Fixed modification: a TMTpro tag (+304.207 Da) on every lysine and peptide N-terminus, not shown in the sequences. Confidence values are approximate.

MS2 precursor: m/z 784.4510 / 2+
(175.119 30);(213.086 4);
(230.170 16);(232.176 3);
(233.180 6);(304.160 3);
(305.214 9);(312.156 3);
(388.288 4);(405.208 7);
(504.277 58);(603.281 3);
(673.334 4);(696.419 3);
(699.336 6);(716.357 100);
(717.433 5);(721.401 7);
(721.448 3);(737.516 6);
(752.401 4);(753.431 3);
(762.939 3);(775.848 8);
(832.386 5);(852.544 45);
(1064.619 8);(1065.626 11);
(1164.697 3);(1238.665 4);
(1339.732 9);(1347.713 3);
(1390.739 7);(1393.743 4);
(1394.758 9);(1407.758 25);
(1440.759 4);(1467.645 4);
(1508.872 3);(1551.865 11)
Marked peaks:
y1	175.12
y2	304.16
y3	405.21
y4	504.28
y6	716.36
b1	737.52
b2	852.54
b4	1064.62
y6-NH3	699.34
DP internal	213.09
PDV internal	312.16
cleaved tag	305.21
Best hit: KDPDVTER
Chance of being right: 0.99
Other candidates: none close
Mods: only the fixed ones
Error: +0.8 ppm
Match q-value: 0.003
From protein: Supervillin (Svil, Q8K4L3)
Location: 136-143
Stretches of unproven order: P3-D4

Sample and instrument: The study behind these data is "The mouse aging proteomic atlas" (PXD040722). The sample under study is from Mus musculus. Digested with trypsin. Instrument for these spectra: Orbitrap Fusion Lumos.